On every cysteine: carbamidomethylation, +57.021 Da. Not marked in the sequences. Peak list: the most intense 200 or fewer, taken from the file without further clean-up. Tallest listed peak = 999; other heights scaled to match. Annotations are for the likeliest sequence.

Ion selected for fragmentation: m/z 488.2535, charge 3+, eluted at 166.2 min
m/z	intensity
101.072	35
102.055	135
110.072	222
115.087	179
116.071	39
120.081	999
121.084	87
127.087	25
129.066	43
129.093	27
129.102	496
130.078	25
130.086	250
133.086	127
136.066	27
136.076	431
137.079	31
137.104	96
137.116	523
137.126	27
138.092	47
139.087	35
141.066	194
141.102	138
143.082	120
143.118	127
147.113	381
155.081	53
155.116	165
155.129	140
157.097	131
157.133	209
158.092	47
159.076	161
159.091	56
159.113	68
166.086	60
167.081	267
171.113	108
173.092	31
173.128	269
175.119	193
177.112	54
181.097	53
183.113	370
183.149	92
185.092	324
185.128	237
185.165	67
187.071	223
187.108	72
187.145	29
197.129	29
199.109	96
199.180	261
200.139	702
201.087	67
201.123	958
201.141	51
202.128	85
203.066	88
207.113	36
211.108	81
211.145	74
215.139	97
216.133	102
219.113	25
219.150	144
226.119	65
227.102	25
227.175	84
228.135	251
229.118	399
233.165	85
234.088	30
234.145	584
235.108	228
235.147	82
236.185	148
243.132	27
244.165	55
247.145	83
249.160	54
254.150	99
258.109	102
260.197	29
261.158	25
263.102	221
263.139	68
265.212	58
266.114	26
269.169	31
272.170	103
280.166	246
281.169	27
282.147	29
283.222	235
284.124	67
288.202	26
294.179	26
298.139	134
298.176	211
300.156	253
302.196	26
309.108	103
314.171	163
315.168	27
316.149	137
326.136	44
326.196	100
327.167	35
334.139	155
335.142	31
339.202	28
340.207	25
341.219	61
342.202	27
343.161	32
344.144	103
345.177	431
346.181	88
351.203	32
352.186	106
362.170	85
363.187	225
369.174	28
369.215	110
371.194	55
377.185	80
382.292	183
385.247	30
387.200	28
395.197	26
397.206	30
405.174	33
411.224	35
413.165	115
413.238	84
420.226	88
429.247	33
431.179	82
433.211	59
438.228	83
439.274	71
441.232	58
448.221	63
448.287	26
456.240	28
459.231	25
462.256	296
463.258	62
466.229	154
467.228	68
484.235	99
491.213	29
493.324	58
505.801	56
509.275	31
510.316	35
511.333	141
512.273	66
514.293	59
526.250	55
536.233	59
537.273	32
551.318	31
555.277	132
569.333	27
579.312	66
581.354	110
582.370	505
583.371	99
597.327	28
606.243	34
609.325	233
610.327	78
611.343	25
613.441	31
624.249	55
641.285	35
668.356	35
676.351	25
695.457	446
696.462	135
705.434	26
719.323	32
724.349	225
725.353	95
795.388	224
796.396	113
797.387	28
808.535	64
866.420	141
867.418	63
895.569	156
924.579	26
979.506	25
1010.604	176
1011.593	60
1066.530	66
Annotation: 147.113 [y1], 234.145 [y2], 363.187 [y3], 462.256 [y4], 609.325 [y5], 724.349 [y6], 795.388 [y7], 866.420 [y8], 979.506 [y9], 187.071 [b2], 300.156 [b3], 397.206 [b4], 597.327 [b6], 668.356 [b7], 129.102 [y1-H2O], 130.086 [y1-NH3], 216.133 [y2-H2O], 345.177 [y3-H2O], 173.092 [y3-H2O 2+], 282.147 [b3-H2O], 466.229 [b5-H2O], 579.312 [b6-H2O], 159.076 [a2], 369.215 [a4], 569.333 [a6], 258.109 [internal AAD], 280.166 [internal LPS-H2O], 298.139 [internal VES-H2O], 298.176 [internal LPS], 316.149 [internal VES], 334.139 [internal ADF], 362.170 [internal DFV], 371.194 [internal LAAD], 405.174 [internal AADF], 433.211 [internal ADFV], 491.213 [internal DFVE], 555.277 [internal PSLAAD], 102.055 [imm(E)], 120.081 [imm(F)], 121.084 [imm(F) M+1], 235.147 [y2 M+1], 281.169 [internal LPS-H2O M+1], 335.142 [internal ADF M+1], 346.181 [y3-H2O M+1], 463.258 [y4 M+1], 467.228 [b5-H2O M+1], 610.327 [y5 M+1], 725.353 [y6 M+1], 796.396 [y7 M+1], 867.418 [y8 M+1]
Likeliest peptide: ADLPSLAADFVESK
Conf.: 99%
Lower-ranked matches: none in contention
Modified residues: none
Monoisotopic mass: 1461.7351 Da
Precursor mass error: +2.4 ppm
Share of listed intensity explained: 34%
Bond coverage: 12 of 13
Protein's organism: Homo sapiens
Neutral mass: 1461.739 Da
Stretches of unproven order: A1-D2

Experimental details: The sample under study is from Homo sapiens. Sample conditions: material: breast tumour tissue (FFPE) spiked with super-SILAC mix. The peptide ions were fragmented by HCD.